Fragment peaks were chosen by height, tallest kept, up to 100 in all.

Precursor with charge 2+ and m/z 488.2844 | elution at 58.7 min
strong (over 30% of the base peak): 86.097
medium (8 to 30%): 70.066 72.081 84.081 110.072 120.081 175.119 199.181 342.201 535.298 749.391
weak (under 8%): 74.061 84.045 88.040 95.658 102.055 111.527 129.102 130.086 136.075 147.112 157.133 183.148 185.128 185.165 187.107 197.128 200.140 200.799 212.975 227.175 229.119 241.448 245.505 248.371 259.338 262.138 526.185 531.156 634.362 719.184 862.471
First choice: ILDVGFVGR
Est. probability: 99%
Mods: none
Molecular formula: C45H74N12O12
Mass error: -0.7 ppm
Explained intensity: 63%
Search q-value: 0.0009
Explained peaks:
imm V 72.081
imm L/I 86.097
imm D 88.040
imm F 120.081
y1 175.119
a2 199.181
b2 227.175
LD internal 229.119
b3 342.201
y5 535.298
y6 634.362
y7 749.391
y8 862.471

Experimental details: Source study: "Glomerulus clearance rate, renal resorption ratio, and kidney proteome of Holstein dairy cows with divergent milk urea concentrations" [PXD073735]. Source species: Bos taurus. The sample: strain: German Holstein; material: kidney cortex and medulla; medium: total mixed ration, 15% crude protein. For digestion, trypsin was used. Instrument: Q Exactive HF.